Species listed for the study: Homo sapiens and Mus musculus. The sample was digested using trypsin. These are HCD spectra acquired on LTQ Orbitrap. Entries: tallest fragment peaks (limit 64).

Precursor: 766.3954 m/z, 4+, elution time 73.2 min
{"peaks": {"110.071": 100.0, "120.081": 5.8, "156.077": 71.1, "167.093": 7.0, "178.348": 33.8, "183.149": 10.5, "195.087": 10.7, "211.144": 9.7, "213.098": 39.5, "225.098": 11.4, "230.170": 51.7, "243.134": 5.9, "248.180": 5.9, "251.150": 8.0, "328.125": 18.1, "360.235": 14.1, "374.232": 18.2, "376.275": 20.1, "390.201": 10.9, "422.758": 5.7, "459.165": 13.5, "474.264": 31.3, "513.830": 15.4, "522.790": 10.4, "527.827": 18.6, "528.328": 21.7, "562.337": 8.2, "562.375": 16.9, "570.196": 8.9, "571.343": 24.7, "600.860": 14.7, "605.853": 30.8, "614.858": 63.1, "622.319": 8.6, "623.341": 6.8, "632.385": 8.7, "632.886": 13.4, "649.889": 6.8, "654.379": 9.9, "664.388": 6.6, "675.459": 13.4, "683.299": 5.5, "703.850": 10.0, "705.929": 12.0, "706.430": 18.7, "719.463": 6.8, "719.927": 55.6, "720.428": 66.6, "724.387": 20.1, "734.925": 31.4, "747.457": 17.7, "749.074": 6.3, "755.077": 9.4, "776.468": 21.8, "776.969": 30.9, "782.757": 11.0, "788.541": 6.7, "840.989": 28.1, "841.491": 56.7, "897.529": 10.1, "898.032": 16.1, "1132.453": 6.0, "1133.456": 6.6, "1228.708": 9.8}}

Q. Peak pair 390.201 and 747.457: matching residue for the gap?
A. The match is lysine (K) with a TMT 6/10/11-plex tag: gap 357.256, residue mass 357.258.

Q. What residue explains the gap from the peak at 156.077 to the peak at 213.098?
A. The peaks are 57.021 apart, matching glycine (G) with residue mass 57.021.

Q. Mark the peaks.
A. 156.077 y1 +H, 213.098 y2 +G, 328.125 y3 +D, 459.165 y4 +M, 1132.453 y10, 390.201 b1 +(+229.16)-C(+57.02), 747.457 b2 +K(+229.16), 374.232 b2++, 422.758 b3++ +P, 527.827 b5++ +PL, 571.343 b6++ +S, 1228.708 b7 +S, 614.858 b7++, 719.927 b9++ +PI, 776.468 b10++ +L, 840.989 b11++ +E, 897.529 b12++ +L, 195.087 y2-H2O, 570.196 y5-NH3, 562.337 b6-H2O++, 605.853 b7-H2O++, 654.379 b8-H2O++, 719.463 a2, 183.149 int. PL-CO, 211.144 int. PL, 225.098 int. HS, 243.134 int. LE, 251.150 int. LH, 110.071 Imm-H, 230.170 tag ion, 528.328 b5++ M+1, 720.428 b9++ M+1, 776.969 b10++ M+1, 841.491 b11++ M+1, 898.032 b12++ M+1, 1133.456 y10 M+1

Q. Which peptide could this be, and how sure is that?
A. (+229.16)-C(+57.02)K(+229.16)PPLSSPILELHSEDTLQMDGH
Certainty: 0.99
Close rivals: -